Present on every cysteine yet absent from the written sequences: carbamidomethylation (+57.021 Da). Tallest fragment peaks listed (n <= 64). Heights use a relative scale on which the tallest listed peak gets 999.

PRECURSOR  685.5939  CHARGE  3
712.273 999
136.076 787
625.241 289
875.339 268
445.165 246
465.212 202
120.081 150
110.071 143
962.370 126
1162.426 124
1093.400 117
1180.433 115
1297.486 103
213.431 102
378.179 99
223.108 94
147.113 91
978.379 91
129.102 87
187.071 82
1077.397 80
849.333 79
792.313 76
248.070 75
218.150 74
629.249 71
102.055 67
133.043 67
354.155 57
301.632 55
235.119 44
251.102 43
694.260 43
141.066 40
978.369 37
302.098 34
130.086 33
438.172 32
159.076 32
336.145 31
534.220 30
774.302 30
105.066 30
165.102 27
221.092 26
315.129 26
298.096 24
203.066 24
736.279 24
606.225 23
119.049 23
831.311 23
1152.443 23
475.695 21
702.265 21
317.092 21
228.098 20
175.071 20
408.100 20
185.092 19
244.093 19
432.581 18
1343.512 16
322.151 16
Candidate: FCHPSYGEDSYSCSCAK
Conf.: very high, 99%
Chemical formula: C85H119N23O31S3
Theoretical neutral mass: 2053.7604 Da
Cleavages seen: 13 of 16
Fragment annotation: 147.113: y1 | 218.150: y2 | 378.179: y3 | 465.212: y4 | 625.241: y5 | 712.273: y6 | 875.339: y7 | 438.172: y7++ | 962.370: y8 | 1077.397: y9 | 445.165: b3 | 629.249: b5 | 315.129: b5++ | 792.313: b6 | 849.333: b7 | 978.379: b8 | 1093.400: b9 | 1180.433: b10 | 129.102: y1-H2O | 130.086: y1-NH3 | 694.260: y6-H2O | 774.302: b6-H2O | 1162.426: b10-H2O | 1152.443: a10 | 159.076: int(GE-CO) | 175.071: int(DS-CO) | 185.092: int(PS) | 187.071: int(GE) | 203.066: int(DS) | 221.092: int(YG) | 223.108: int(SY-CO) | 235.119: int(HP) | 248.070: int(SC) | 251.102: int(SY) | 298.096: int(CH) | 302.098: int(GED) | 322.151: int(HPS) | 408.100: int(CSC) | 534.220: int(PSYGE) | 102.055: immonium E | 110.071: immonium H | 120.081: immonium F | 133.043: immonium C(cam) | 136.076: immonium Y

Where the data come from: In terms of species, the sample is from Xenopus laevis. Experimental condition: material: calvaria bone (frontoparietal); time: stage NF60 (metamorphic tadpole). The proteins underwent trypsin digestion. Tandem mass spectra were obtained on Q Exactive HF-X. Fragment m/z values are singly charged equivalents where a charge could be assigned, and as recorded otherwise.